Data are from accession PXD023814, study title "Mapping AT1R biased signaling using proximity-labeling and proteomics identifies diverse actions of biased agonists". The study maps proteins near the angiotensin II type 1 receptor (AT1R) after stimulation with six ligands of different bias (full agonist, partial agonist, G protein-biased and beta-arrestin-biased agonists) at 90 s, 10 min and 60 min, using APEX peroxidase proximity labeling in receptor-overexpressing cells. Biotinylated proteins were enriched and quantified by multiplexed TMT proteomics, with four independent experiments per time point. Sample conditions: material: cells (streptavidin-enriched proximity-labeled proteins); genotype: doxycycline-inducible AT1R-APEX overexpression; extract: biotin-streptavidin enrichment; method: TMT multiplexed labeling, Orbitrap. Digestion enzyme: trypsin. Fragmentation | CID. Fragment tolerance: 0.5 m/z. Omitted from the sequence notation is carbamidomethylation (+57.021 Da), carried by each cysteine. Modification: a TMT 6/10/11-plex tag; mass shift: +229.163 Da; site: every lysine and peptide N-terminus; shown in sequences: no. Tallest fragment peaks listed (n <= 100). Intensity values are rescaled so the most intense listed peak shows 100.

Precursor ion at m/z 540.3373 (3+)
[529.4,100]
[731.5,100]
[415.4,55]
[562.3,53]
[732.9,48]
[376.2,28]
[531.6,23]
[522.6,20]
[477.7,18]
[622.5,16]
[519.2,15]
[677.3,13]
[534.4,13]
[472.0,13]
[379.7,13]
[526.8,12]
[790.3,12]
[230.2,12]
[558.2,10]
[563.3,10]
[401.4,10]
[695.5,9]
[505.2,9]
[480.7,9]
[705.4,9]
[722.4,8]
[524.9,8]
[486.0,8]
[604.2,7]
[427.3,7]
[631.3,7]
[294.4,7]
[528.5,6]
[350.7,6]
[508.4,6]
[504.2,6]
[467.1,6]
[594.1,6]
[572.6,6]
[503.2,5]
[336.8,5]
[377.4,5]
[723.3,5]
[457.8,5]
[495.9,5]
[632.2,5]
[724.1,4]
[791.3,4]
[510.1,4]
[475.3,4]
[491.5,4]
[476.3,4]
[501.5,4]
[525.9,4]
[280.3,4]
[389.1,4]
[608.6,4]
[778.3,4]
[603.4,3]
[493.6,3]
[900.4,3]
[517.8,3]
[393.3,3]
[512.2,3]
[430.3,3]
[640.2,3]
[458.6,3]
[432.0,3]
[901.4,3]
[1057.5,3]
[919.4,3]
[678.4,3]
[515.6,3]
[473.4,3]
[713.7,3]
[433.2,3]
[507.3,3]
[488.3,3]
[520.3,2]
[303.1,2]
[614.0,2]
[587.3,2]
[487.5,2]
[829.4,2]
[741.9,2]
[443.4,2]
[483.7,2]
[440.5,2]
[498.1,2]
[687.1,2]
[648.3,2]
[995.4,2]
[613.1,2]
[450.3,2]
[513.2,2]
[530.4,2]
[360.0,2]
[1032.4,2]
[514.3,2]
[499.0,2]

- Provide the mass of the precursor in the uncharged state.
  1617.990 Da, the result of (m/z minus 1.00728) times 3.

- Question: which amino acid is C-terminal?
  Lysine (K).

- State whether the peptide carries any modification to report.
  Nope.

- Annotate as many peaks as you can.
  y1 +K at 376.2 | y2 +E at 505.2 | y3 +G at 562.3 | y4 +D at 677.3 | y5 +L at 790.3 | y6 +E at 919.4 | y7 +L at 1032.4 | b1 +K at 587.3 | b3 +LE at 829.4 | b3^2+ at 415.4 | b4^2+ +L at 472.0 | b5 +D at 1057.5 | b5^2+ at 529.4 | b6^2+ +G at 558.2 | b7^2+ +E at 622.5 | parent-H2O^3+ at 534.4 | y1 iso1 at 377.4 | y3 iso1 at 563.3 | y4 iso1 at 678.4 | y5 iso1 at 791.3

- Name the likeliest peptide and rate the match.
  KLELDGEK - almost certain

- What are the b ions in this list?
  b1, b3, b4, b5, b6 and b7.

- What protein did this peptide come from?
  Beta-adducin (ADD2, P35612), residues 576 to 583.